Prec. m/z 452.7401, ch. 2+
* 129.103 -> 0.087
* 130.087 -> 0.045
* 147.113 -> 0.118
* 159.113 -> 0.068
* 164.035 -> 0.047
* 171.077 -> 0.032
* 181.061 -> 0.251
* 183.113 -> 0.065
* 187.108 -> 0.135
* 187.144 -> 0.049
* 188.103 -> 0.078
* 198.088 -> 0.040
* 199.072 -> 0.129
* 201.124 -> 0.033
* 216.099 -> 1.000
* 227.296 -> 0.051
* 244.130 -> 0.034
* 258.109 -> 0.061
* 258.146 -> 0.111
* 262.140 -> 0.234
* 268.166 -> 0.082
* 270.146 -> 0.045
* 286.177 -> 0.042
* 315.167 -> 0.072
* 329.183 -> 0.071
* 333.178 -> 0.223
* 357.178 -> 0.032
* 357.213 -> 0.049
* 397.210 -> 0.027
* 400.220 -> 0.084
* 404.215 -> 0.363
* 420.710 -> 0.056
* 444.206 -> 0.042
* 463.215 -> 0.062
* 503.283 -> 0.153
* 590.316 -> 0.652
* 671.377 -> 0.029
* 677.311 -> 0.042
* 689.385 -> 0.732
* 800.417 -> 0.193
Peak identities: 147.11 (y1+ +K), 262.14 (y2+ +D), 333.18 (y3+ +A), 404.22 (y4+ +A), 503.28 (y5+ +V), 590.32 (y6+ +S), 689.39 (y7+ +V), 216.10 (b2+ +SQ), 315.17 (b3+ +V), 129.10 (y1-H2O+), 130.09 (y1-NH3+), 244.13 (y2-H2O+), 671.38 (y7-H2O+), 800.42 (y8-NH3+), 400.22 (y8-H2O++), 198.09 (b2-H2O+), 199.07 (b2-NH3+), 188.10 (a2+), 159.11 (int(VS-CO)), 187.11 (int(VS)), 258.11 (int(AAD)), 258.15 (int(SVA)), 268.17 (int(VSV-H2O)), 286.18 (int(VSV)), 329.18 (int(SVAA)), 357.18 (int(VAAD)), 357.21 (int(VSVA))
Top hit: SQVSVAADK (high)
Chemical formula: C37H65N11O15
Theoretical neutral mass: 903.4662 Da
Share of listed intensity explained: 86%
Bonds covered: 7 of 8
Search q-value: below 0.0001

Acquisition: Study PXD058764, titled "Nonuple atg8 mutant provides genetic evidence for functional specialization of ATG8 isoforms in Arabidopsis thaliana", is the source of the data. The sample was obtained from Arabidopsis thaliana. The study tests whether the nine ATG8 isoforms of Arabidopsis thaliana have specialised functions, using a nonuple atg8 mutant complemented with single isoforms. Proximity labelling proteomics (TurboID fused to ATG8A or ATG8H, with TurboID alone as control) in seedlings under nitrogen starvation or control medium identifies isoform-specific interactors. Experimental condition: strain: Col-0; material: seedlings, 7-day-old; extract: streptavidin pull-down of biotinylated proteins, on-bead trypsin digest. Enzyme used for proteolysis: trypsin. Spectra from Orbitrap Exploris 480, fragmentation method HCD.